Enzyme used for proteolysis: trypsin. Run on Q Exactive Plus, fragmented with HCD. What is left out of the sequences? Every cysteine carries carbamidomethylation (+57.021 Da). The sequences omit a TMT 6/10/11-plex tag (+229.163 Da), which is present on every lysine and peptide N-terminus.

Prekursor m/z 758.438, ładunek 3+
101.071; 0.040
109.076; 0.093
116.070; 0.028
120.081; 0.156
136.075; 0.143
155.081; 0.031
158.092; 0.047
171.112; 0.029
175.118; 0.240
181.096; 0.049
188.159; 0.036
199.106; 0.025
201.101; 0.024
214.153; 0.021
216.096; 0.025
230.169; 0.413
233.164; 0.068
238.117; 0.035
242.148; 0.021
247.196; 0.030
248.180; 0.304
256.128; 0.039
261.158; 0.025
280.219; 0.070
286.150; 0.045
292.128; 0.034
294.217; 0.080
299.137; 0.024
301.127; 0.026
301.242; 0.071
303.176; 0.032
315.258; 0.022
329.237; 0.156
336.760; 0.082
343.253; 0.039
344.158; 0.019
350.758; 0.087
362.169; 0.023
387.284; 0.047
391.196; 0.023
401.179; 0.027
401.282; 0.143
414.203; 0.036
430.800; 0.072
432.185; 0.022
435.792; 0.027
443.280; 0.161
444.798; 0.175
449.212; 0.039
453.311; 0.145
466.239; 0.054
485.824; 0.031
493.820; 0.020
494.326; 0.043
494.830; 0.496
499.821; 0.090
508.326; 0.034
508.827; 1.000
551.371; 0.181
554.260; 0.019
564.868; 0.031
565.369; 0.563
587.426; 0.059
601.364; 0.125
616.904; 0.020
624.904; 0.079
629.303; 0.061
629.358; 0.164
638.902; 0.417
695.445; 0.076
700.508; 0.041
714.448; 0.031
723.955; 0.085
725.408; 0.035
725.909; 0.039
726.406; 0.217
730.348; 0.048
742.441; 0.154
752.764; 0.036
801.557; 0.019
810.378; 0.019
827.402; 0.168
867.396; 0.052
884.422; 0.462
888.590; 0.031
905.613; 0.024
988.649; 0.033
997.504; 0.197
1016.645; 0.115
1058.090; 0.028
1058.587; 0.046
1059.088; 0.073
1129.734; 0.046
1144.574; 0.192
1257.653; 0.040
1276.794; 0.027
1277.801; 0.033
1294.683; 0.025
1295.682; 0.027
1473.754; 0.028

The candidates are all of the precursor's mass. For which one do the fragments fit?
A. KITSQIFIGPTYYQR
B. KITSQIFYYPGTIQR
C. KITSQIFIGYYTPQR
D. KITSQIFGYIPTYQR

Candidate A. Ion types: b and y; matched: 27 for A, 19 for B, 24 for C and 20 for D.

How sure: 99%
Ions assigned:
  101.071 immonium Q
  120.081 immonium F
  136.075 immonium Y
  155.081 int(GP)
  158.092 y1-NH3
  171.112 int(IG)
  175.118 y1
  181.096 int(PT-H2O)
  199.106 int(PT)
  214.153 int(QI-CO)
  216.096 int(SQ)
  230.169 intact tag
  233.164 int(IF-CO)
  238.117 int(GPT-H2O)
  242.148 int(QI)
  256.128 int(GPT)
  261.158 int(IF)
  286.150 y2-NH3
  292.128 int(YQ)
  294.217 b1^2+
  303.176 y2
  344.158 int(PTY-H2O)
  350.758 b2^2+
  362.169 int(PTY)
  401.282 b3^2+
  414.203 y6^2+
  435.792 b4-H2O^2+
  444.798 b4^2+
  449.212 y3-NH3
  466.239 y3
  499.821 b5-H2O^2+
  508.827 b5^2+
  565.369 b6^2+
  587.426 b1
  629.303 y4
  638.902 b7^2+
  695.445 b8^2+
  700.508 b2
  723.955 b9^2+
  730.348 y5
  752.764 parent-NH3^3+
  801.557 b3
  810.378 y6-NH3
  827.402 y6
  867.396 y7-NH3
  884.422 y7
  888.590 b4
  988.649 a5
  997.504 y8
  1016.645 b5
  1129.734 b6
  1144.574 y9
  1257.653 y10
  1276.794 b7
  1277.801 b7 13C